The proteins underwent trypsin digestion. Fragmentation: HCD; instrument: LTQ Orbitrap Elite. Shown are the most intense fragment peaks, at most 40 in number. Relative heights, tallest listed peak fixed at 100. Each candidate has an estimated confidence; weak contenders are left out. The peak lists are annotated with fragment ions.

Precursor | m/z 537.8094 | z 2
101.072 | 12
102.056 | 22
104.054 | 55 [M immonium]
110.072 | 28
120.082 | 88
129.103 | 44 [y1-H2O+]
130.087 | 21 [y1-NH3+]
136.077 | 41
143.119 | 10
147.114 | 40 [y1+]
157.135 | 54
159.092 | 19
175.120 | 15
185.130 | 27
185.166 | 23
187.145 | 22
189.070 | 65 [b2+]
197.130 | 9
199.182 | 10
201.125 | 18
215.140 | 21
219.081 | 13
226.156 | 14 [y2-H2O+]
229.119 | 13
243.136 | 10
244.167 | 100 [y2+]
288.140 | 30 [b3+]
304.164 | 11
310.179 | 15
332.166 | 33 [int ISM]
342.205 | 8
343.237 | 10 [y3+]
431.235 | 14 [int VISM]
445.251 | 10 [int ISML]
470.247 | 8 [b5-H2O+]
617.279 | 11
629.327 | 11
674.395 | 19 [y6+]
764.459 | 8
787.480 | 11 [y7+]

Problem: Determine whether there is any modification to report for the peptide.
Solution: Nope.

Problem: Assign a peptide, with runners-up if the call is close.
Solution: {"MGVISMLVPK": "99%"}

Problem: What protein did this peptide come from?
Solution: 5'-deoxynucleotidase (CAALFM_CR03020CA, Q5A1X9), residues 109 to 118.